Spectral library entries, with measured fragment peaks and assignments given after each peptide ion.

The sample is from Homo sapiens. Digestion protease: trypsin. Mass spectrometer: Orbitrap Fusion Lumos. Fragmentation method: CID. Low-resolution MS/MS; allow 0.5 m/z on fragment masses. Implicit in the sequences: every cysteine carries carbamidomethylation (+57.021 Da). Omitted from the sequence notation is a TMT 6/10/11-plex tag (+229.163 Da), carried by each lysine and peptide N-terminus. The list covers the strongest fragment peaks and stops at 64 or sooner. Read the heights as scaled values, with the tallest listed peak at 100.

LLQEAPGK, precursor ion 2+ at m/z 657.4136
productMz:230.21, relInt:19
productMz:315.34, relInt:11, assignment:a1
productMz:343.30, relInt:33, assignment:b1
productMz:362.89, relInt:4
productMz:376.35, relInt:13, assignment:y1
productMz:428.38, relInt:4, assignment:a2
productMz:433.41, relInt:7, assignment:y2
productMz:456.39, relInt:34, assignment:b2
productMz:464.32, relInt:3
productMz:470.32, relInt:3
productMz:473.42, relInt:5
productMz:529.76, relInt:4
productMz:530.43, relInt:100, assignment:y3
productMz:534.92, relInt:21
productMz:556.47, relInt:5, assignment:a3
productMz:559.72, relInt:3
productMz:577.43, relInt:3
productMz:578.72, relInt:4
productMz:583.30, relInt:3
productMz:584.52, relInt:32, assignment:b3
productMz:591.51, relInt:10
productMz:601.50, relInt:61, assignment:y4
productMz:605.52, relInt:4
productMz:621.70, relInt:3
productMz:624.80, relInt:7
productMz:625.47, relInt:46
productMz:626.42, relInt:3
productMz:630.56, relInt:3
productMz:636.13, relInt:10
productMz:637.11, relInt:7
productMz:639.39, relInt:3
productMz:640.66, relInt:7
productMz:643.19, relInt:4
productMz:645.63, relInt:3
productMz:646.46, relInt:3
productMz:648.69, relInt:28, assignment:precursor-H2O++
productMz:685.53, relInt:9, assignment:a4
productMz:712.53, relInt:7, assignment:y5-H2O
productMz:713.56, relInt:67, assignment:b4
productMz:730.52, relInt:27, assignment:y5
productMz:756.56, relInt:6, assignment:a5
productMz:784.59, relInt:67, assignment:b5
productMz:789.39, relInt:13
productMz:790.45, relInt:4
productMz:840.59, relInt:5, assignment:y6-H2O
productMz:841.52, relInt:14, assignment:y6-NH3
productMz:858.57, relInt:28, assignment:y6
productMz:881.57, relInt:3, assignment:b6
productMz:899.47, relInt:3
productMz:902.52, relInt:5
productMz:903.62, relInt:3
productMz:936.60, relInt:3
productMz:938.67, relInt:5, assignment:b7
productMz:956.61, relInt:4
productMz:971.71, relInt:39, assignment:y7
productMz:972.79, relInt:3, assignment:y7 isotope
productMz:1031.63, relInt:3
productMz:1084.75, relInt:14
productMz:1138.74, relInt:3
productMz:1155.81, relInt:19
productMz:1156.79, relInt:23
productMz:1157.75, relInt:9
productMz:1158.73, relInt:17
productMz:1159.80, relInt:16
Confidence: almost certain, 99%

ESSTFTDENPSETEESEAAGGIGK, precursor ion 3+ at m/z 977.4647
productMz:376.37, relInt:10, assignment:y1
productMz:433.39, relInt:50, assignment:y2
productMz:434.41, relInt:8, assignment:y2 isotope
productMz:546.47, relInt:9, assignment:y3
productMz:603.48, relInt:21, assignment:y4
productMz:604.48, relInt:7, assignment:y4 isotope
productMz:634.49, relInt:3, assignment:b4
productMz:642.48, relInt:3, assignment:y5-H2O
productMz:660.56, relInt:47, assignment:y5
productMz:661.54, relInt:13, assignment:y5 isotope
productMz:718.48, relInt:3
productMz:731.54, relInt:17, assignment:y6
productMz:732.50, relInt:6, assignment:y6 isotope
productMz:781.47, relInt:6, assignment:b5
productMz:782.47, relInt:3, assignment:b5 isotope
productMz:802.64, relInt:10, assignment:y7
productMz:803.65, relInt:3, assignment:y7 isotope
productMz:837.35, relInt:3
productMz:846.25, relInt:7, assignment:y15++
productMz:882.55, relInt:5, assignment:b6
productMz:883.63, relInt:4
productMz:945.49, relInt:3
productMz:948.30, relInt:3
productMz:957.22, relInt:4, assignment:b15++
productMz:960.54, relInt:2
productMz:965.97, relInt:3
productMz:1031.48, relInt:4
productMz:1047.33, relInt:4
productMz:1056.46, relInt:12
productMz:1065.58, relInt:4
productMz:1088.55, relInt:3
productMz:1091.44, relInt:3
productMz:1092.12, relInt:11
productMz:1100.98, relInt:36
productMz:1118.66, relInt:3
productMz:1126.70, relInt:15, assignment:b8
productMz:1127.59, relInt:21
productMz:1136.48, relInt:60, assignment:b19++
productMz:1145.64, relInt:4
productMz:1146.74, relInt:4
productMz:1147.70, relInt:3
productMz:1156.03, relInt:7
productMz:1165.00, relInt:29
productMz:1184.39, relInt:9, assignment:b21-H2O++
productMz:1193.49, relInt:45, assignment:b21++
productMz:1194.30, relInt:6
productMz:1227.29, relInt:2
productMz:1236.21, relInt:5
productMz:1240.78, relInt:38, assignment:b22-H2O++ or b9
productMz:1241.63, relInt:23
productMz:1249.99, relInt:100, assignment:b22++
productMz:1250.77, relInt:14
productMz:1258.65, relInt:3, assignment:y11-H2O
productMz:1259.74, relInt:4, assignment:y11-NH3
productMz:1269.71, relInt:6
productMz:1278.52, relInt:23, assignment:b23++
productMz:1279.12, relInt:3
productMz:1377.86, relInt:2, assignment:y12
productMz:1553.77, relInt:19, assignment:b12
productMz:1554.77, relInt:16, assignment:b12 isotope
productMz:1654.84, relInt:4, assignment:b13
productMz:1784.88, relInt:2
productMz:1912.93, relInt:3, assignment:b15
productMz:1913.91, relInt:5, assignment:b15 isotope
Confidence: almost certain, 99%

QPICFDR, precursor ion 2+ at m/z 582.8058
productMz:175.07, relInt:9, assignment:y1
productMz:230.25, relInt:10
productMz:247.21, relInt:4
productMz:273.13, relInt:2
productMz:330.28, relInt:15, assignment:a1
productMz:344.85, relInt:8
productMz:358.26, relInt:34, assignment:b1
productMz:373.21, relInt:7
productMz:376.29, relInt:5
productMz:407.77, relInt:4
productMz:408.73, relInt:2
productMz:409.34, relInt:3
productMz:420.23, relInt:2, assignment:y3-NH3
productMz:423.14, relInt:2
productMz:433.38, relInt:3
productMz:437.30, relInt:3
productMz:459.09, relInt:3
productMz:471.85, relInt:7
productMz:473.32, relInt:4
productMz:489.29, relInt:3
productMz:490.37, relInt:28
productMz:494.22, relInt:2
productMz:500.33, relInt:15
productMz:508.31, relInt:6
productMz:523.95, relInt:3
productMz:537.38, relInt:10
productMz:540.38, relInt:3, assignment:a3
productMz:550.70, relInt:2
productMz:552.34, relInt:3
productMz:557.20, relInt:17
productMz:559.02, relInt:7
productMz:561.60, relInt:14
productMz:563.00, relInt:100
productMz:564.46, relInt:3
productMz:565.22, relInt:3
productMz:566.41, relInt:4
productMz:568.45, relInt:13, assignment:b3
productMz:574.10, relInt:19, assignment:precursor-H2O++
productMz:597.22, relInt:3, assignment:y4
productMz:599.36, relInt:48
productMz:621.56, relInt:3
productMz:633.42, relInt:3
productMz:637.44, relInt:2
productMz:645.07, relInt:2
productMz:648.56, relInt:3
productMz:650.97, relInt:8
productMz:656.48, relInt:7
productMz:657.37, relInt:4
productMz:688.42, relInt:6
productMz:692.35, relInt:2, assignment:y5-H2O
productMz:716.48, relInt:13
productMz:728.48, relInt:8, assignment:b4
productMz:745.48, relInt:6
productMz:807.48, relInt:74, assignment:y6
productMz:875.60, relInt:4, assignment:b5
productMz:935.50, relInt:4
productMz:942.62, relInt:4
productMz:990.61, relInt:47, assignment:b6
productMz:999.58, relInt:7
productMz:1006.55, relInt:10
productMz:1007.55, relInt:10
productMz:1008.60, relInt:8
productMz:1009.56, relInt:8
productMz:1010.61, relInt:8
Confidence: highly likely, 90%

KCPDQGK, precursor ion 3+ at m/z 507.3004
productMz:230.24, relInt:5
productMz:245.11, relInt:2
productMz:283.17, relInt:2
productMz:294.26, relInt:4, assignment:b1++
productMz:328.68, relInt:1
productMz:351.09, relInt:1
productMz:360.28, relInt:9
productMz:373.64, relInt:1
productMz:374.33, relInt:7, assignment:b2++
productMz:376.31, relInt:3, assignment:y1
productMz:415.50, relInt:4
productMz:416.26, relInt:4
productMz:418.98, relInt:2
productMz:431.58, relInt:3
productMz:433.40, relInt:7, assignment:y2
productMz:435.22, relInt:2
productMz:440.92, relInt:1
productMz:443.30, relInt:6
productMz:444.37, relInt:3
productMz:450.23, relInt:2
productMz:454.98, relInt:1
productMz:461.22, relInt:2
productMz:462.66, relInt:1
productMz:463.88, relInt:4
productMz:467.19, relInt:1
productMz:471.37, relInt:4, assignment:b4-H2O++
productMz:472.92, relInt:2
productMz:474.52, relInt:2
productMz:475.28, relInt:6
productMz:477.14, relInt:3
productMz:478.31, relInt:2
productMz:480.35, relInt:100, assignment:b4++
productMz:481.58, relInt:1
productMz:483.50, relInt:1
productMz:484.48, relInt:3
productMz:486.19, relInt:5
productMz:489.21, relInt:48
productMz:490.32, relInt:4
productMz:491.14, relInt:9
productMz:492.33, relInt:4
productMz:493.15, relInt:2
productMz:494.64, relInt:8
productMz:495.50, relInt:3
productMz:498.33, relInt:9
productMz:501.52, relInt:15, assignment:precursor-H2O+++
productMz:543.51, relInt:4, assignment:y3-H2O
productMz:544.42, relInt:10, assignment:b5++ or y3-NH3
productMz:561.47, relInt:36, assignment:y3
productMz:572.96, relInt:1
productMz:581.80, relInt:3
productMz:587.58, relInt:2, assignment:b1
productMz:609.23, relInt:2
productMz:624.40, relInt:2
productMz:645.97, relInt:5
productMz:673.21, relInt:10
productMz:674.22, relInt:5
productMz:676.50, relInt:2, assignment:y4
productMz:681.72, relInt:64
productMz:682.75, relInt:28
productMz:683.45, relInt:22
productMz:747.57, relInt:1
productMz:773.50, relInt:6, assignment:y5
productMz:933.52, relInt:3, assignment:y6
productMz:1203.69, relInt:1
Confidence: almost certain, 99%